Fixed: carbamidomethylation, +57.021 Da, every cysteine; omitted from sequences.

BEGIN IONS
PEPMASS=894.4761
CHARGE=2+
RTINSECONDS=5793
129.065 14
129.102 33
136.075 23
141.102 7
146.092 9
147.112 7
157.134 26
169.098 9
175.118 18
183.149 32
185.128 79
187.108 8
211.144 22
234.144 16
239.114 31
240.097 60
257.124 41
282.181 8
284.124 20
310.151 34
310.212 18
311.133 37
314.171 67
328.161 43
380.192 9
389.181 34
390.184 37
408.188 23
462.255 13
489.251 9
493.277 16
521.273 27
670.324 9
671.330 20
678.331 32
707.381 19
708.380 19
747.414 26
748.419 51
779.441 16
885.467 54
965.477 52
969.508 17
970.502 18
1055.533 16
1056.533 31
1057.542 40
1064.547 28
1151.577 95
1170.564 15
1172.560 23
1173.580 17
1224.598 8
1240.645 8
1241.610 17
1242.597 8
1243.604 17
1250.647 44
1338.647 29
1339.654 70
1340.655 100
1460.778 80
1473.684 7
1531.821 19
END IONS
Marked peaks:
y11: 1151.577
y14: 1460.778
b2-NH3: 240.097
precursor-H2O^2+: 885.467
y9: 965.477
y12: 1250.647
b3: 328.161
b2: 257.124
b3-NH3: 311.133
b3-H2O: 310.151
y1-H2O: 129.102
internal-PL-CO: 183.149
y6: 678.331
b2-H2O: 239.114
y10: 1064.547
b5-NH3: 521.273
b4-NH3: 408.188
internal-PL: 211.144
y15: 1531.821
internal-PLV: 310.212
y2: 234.144
y4: 462.255
internal-AP: 169.098
internal-APL: 282.181
internal-VS: 187.108
internal-AP-CO: 141.102
y1: 147.112
Best hit: QQAPLVSVSTVSEEVSK - 0.99
Modifications: none | Chemical formula: C76H130N20O29 | Theoretical neutral mass: 1786.9313 Da | Precursor mass error: +3.6 ppm | Share of listed intensity explained: 48% | Cleavages seen: 10 of 16 | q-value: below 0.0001 | Protein match: Brefeldin A-inhibited guanine nucleotide-exchange protein 1 (Arfgef1, G3X9K3) | Residues: 1582-1598 | Measured neutral mass: 1786.938 Da

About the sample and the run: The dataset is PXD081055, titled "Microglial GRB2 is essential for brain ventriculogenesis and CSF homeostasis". The sample comes from Mus musculus. Sample conditions: material: whole brain; genotype: wild type (Grb2 fl/fl control). The proteins were cleaved with trypsin. Recorded with HCD fragmentation (instrument: Q Exactive Plus).